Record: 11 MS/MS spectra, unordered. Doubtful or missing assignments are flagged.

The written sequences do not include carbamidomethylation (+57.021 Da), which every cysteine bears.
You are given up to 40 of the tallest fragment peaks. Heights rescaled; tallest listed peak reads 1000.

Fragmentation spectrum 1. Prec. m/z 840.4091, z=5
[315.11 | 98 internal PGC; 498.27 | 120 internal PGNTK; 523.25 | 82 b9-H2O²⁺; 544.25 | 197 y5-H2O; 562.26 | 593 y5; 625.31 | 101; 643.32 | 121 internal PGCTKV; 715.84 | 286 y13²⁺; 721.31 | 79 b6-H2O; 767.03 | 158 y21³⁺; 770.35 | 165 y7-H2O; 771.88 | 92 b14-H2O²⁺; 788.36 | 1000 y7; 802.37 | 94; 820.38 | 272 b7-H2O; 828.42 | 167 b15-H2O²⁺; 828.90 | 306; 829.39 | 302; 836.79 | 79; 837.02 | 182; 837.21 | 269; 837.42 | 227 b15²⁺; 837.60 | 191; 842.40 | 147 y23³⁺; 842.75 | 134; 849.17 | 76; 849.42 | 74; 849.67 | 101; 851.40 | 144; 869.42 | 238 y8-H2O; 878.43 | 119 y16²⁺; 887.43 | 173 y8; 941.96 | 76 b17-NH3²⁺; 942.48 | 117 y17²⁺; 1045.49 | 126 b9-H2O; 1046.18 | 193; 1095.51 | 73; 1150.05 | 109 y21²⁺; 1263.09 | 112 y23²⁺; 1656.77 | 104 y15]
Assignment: EPCHSKVPQPGNTKIPEPGCTKVPEPGCTKVPEPGCTK (prob. 60%)
Neutral mass: 4197.009 Da

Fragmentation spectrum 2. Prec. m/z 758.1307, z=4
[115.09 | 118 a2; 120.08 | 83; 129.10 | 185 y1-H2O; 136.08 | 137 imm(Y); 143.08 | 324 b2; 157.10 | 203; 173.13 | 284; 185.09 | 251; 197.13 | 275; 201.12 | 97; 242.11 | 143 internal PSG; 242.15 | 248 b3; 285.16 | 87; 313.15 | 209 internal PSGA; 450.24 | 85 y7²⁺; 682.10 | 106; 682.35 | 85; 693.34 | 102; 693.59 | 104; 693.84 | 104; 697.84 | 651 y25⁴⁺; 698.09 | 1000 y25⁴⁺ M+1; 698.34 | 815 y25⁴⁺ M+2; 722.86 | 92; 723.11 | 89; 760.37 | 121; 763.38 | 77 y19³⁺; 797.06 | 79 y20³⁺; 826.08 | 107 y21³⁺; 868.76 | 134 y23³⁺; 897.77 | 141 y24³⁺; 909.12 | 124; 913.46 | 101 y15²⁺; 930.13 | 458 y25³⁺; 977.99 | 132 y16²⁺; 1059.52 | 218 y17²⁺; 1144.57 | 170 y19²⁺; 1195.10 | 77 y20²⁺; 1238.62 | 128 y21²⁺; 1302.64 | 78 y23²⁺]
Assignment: AAVPSGASTGIYEALELRDNDKTRYM[Oxidation]GK (prob. 90%)
Bonds covered: 11 of 27
Species: Homo sapiens
Neutral mass: 3028.494 Da

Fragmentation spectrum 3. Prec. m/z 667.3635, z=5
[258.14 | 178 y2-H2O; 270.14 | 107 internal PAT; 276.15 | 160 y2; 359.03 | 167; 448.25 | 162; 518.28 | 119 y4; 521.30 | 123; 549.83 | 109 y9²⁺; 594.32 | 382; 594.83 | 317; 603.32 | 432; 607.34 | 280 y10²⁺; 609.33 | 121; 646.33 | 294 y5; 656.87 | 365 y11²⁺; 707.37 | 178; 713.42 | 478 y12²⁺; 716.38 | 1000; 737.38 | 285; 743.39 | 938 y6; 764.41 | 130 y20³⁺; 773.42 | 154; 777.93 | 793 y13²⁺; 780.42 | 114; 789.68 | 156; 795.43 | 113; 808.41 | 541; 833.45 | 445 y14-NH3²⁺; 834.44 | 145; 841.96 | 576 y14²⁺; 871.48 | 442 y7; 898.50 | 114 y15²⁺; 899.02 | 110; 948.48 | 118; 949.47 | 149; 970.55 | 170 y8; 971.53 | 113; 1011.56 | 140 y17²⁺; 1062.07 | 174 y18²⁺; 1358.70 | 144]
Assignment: [Acetyl]-M[Oxidation]IPGGLSEAKPATPEIQEIVDKVKPQLEEK (prob. 90%)
Bonds covered: 16 of 29
Species: Homo sapiens
Neutral mass: 3331.781 Da

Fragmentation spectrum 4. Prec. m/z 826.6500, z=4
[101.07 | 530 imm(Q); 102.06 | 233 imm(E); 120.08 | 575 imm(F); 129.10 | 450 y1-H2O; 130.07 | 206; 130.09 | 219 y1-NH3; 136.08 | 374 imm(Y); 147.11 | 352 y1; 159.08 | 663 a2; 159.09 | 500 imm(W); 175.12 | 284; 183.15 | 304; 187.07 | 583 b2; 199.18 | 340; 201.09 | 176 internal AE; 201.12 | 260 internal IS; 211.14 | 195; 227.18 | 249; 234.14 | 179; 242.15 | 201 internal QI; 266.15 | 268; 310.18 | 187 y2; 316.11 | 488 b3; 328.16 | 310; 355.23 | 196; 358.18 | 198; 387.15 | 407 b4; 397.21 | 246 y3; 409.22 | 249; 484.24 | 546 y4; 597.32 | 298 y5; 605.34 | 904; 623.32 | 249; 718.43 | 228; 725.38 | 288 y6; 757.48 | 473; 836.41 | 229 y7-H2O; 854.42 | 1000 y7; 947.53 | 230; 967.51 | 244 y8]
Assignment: DAEAWFNEKSKELTTEIDNNIEQISSYK selected as M+1 (prob. 90%)
Bonds covered: 11 of 27
Species: Homo sapiens
Neutral mass: 3302.571 Da (M+1 peak)

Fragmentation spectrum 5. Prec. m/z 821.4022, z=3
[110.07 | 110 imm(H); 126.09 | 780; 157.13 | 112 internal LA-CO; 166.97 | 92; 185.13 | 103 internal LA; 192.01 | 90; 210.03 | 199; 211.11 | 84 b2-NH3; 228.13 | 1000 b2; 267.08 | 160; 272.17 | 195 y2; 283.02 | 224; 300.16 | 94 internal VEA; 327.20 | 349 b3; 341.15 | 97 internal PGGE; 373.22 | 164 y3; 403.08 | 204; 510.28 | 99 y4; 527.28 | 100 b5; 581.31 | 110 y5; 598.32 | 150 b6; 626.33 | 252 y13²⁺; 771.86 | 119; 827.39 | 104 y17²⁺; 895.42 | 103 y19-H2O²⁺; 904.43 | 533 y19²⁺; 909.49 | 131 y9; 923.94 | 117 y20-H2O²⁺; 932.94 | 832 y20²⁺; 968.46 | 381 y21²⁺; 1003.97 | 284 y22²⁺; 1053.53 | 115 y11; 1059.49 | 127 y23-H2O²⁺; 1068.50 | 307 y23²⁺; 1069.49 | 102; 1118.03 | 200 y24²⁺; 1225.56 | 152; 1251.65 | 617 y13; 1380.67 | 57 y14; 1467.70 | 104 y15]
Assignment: [Acetyl]-GKVEAAGPGGESEPTGSGGTLAHTPR (prob. 99%)
Bonds covered: 16 of 25
Species: Homo sapiens
Neutral mass: 2461.185 Da

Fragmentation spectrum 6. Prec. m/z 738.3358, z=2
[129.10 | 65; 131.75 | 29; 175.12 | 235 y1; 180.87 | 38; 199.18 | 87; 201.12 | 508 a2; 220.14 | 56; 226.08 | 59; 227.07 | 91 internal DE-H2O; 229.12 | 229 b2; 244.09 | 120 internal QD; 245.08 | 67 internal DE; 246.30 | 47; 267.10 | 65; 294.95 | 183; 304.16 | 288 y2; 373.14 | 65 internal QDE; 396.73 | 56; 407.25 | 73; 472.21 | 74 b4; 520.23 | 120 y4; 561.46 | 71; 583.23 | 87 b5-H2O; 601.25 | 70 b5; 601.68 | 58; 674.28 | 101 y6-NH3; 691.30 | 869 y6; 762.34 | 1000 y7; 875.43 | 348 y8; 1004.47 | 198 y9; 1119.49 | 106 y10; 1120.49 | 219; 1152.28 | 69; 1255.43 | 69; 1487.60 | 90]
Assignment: DLQDELAGNSEQ[Deamidated]R (prob. 99%)
Bonds covered: 9 of 12
Species: Homo sapiens
Neutral mass: 1474.657 Da

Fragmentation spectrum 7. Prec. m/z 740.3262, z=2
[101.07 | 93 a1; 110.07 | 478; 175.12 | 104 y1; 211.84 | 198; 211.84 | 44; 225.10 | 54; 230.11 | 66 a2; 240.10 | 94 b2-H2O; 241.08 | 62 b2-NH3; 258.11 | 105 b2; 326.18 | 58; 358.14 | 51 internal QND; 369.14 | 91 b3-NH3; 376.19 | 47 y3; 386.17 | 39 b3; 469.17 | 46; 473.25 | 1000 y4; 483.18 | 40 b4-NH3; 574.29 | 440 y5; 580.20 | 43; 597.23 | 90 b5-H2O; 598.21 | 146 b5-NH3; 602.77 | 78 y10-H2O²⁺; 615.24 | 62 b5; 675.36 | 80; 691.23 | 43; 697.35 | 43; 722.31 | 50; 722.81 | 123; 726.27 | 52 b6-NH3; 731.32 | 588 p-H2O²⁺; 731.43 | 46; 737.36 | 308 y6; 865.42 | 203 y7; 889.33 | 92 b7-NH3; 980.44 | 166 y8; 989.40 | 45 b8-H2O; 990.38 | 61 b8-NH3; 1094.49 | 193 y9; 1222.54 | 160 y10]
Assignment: QEQNDQYTPSNR (prob. 99%)
Bonds covered: 9 of 11
Species: Homo sapiens
Neutral mass: 1478.638 Da

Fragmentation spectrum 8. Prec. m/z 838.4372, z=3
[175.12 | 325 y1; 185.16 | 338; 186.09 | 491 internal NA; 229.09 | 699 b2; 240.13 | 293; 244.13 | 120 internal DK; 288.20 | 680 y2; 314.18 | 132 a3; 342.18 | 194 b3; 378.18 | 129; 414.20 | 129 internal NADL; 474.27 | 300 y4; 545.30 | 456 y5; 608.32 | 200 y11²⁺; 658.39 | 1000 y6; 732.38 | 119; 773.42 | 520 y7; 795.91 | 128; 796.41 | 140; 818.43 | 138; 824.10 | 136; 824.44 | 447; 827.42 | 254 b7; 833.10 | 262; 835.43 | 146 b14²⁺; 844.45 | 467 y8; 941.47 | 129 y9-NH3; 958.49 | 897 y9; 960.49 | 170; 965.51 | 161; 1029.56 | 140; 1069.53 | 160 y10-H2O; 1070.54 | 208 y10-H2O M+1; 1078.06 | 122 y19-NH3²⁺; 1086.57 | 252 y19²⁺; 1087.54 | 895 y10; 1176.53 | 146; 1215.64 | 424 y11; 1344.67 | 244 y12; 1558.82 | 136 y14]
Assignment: [Carbamyl]-ANLDKNKQTLEKENADLAGELR (prob. 99%)
Bonds covered: 15 of 21
Species: Homo sapiens
Neutral mass: 2512.290 Da

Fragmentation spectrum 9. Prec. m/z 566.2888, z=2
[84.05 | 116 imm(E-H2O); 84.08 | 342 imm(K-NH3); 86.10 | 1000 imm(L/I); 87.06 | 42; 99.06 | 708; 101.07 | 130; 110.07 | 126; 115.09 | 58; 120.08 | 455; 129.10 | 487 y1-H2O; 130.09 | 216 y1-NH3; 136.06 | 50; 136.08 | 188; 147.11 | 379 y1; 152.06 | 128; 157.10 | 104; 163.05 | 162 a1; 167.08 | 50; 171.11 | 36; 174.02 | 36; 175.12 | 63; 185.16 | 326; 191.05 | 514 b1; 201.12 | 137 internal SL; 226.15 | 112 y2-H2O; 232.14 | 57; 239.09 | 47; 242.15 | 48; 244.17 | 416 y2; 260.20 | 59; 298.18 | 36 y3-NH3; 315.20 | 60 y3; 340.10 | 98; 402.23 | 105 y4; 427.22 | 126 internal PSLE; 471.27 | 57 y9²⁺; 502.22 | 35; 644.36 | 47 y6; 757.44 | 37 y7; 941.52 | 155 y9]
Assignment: [Carbamyl]-M[Oxidation]PSLEISAPK (prob. 99%)
Bonds covered: 7 of 9
Species: Homo sapiens
Neutral mass: 1130.563 Da

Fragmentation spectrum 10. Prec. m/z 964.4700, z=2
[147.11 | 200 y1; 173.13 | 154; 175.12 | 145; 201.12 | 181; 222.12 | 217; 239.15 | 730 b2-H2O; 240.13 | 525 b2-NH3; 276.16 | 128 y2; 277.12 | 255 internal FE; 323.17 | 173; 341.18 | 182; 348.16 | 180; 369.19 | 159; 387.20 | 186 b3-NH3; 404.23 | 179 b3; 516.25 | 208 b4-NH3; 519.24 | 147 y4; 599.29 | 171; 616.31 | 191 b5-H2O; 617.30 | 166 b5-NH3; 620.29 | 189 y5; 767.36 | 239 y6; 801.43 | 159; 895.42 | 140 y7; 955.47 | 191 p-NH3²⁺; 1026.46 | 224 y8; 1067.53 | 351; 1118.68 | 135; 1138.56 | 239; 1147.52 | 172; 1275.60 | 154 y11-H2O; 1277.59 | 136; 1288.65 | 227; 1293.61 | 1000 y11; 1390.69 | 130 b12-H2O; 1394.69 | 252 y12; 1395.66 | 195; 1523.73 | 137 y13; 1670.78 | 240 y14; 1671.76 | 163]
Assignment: QKFETPGIMQFTNEEK selected as M+1 (prob. 90%)
Bonds covered: 11 of 15
Species: Homo sapiens
Neutral mass: 1926.925 Da (M+1 peak)

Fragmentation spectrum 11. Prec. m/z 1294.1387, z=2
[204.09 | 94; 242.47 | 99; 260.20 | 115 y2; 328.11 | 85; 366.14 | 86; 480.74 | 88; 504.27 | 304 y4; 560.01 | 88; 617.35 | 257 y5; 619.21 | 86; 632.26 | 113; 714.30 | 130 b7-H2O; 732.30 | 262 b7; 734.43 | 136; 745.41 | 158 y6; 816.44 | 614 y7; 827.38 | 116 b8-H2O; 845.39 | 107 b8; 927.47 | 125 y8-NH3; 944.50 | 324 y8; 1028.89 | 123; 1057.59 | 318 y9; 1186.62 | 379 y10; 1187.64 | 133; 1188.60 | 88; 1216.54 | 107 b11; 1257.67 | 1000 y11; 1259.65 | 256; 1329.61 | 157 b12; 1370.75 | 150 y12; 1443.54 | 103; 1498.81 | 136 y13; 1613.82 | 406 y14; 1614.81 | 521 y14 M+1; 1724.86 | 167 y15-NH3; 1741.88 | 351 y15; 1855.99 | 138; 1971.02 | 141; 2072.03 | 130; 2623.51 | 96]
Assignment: LDGETTDLQDQIAELQAQIDELK selected as M+1 (prob. 85%)
Bonds covered: 14 of 22
Species: Homo sapiens
Neutral mass: 2586.263 Da (M+1 peak)

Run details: The origin of the sample is Homo sapiens. Proteins were cut into peptides with trypsin. Peptide fragmentation: HCD.